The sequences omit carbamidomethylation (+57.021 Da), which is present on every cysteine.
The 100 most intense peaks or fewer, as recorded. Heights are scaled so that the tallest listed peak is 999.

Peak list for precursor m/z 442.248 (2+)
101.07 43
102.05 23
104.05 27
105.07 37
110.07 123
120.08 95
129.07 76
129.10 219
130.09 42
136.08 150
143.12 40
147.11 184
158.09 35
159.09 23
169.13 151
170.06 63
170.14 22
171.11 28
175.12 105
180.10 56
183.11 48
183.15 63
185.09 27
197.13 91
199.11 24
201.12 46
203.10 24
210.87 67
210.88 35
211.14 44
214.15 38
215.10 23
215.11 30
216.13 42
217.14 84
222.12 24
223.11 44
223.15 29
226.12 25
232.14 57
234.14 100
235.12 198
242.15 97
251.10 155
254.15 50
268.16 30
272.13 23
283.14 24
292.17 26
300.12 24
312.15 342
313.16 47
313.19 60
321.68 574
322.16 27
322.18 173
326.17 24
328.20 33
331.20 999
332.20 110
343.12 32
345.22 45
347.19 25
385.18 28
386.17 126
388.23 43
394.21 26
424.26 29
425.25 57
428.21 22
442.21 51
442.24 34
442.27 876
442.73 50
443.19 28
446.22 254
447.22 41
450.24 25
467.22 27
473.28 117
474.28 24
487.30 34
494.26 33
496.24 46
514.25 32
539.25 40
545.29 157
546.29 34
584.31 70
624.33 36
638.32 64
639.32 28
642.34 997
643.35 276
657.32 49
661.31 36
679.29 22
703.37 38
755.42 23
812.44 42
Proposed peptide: AGLPVDPSK (0.99)
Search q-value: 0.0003
Order not shown by the fragments: none
Explained peaks: y1 147.11, y2 234.14, y3 331.20, y4 446.22, y5 545.29, y6 642.34, y6^2 321.68, y7 755.42, y8 812.44, b2 129.07, b3 242.15, y1-18 129.10, y1-17 130.09, y2-18 216.13, y3-18 313.19, y4-18 428.21, y4-17^2 215.10, y6-18 624.33, a2 101.07, a3 214.15, parent^2 442.24, internal-GL-28 143.12, internal-PV-28 169.13, internal-GL 171.11, internal-LP-28 183.15, internal-PS 185.09, internal-PV 197.13, internal-LP 211.14, internal-GLP 268.16, internal-DPS 300.12, internal-PVD 312.15, internal-PVDPS 496.24, internal-PV-28 M+1 170.14, internal-PVD M+1 313.16, y6^2 M+1 322.18, y3 M+1 332.20, y4 M+1 447.22, y5 M+1 546.29, y6 M+1 643.35

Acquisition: Taxon: Actinia fragacea. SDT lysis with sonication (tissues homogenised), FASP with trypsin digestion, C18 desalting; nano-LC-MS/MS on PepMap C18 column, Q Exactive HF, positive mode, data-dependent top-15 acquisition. Digested with trypsin. These spectra were measured on Q Exactive HF.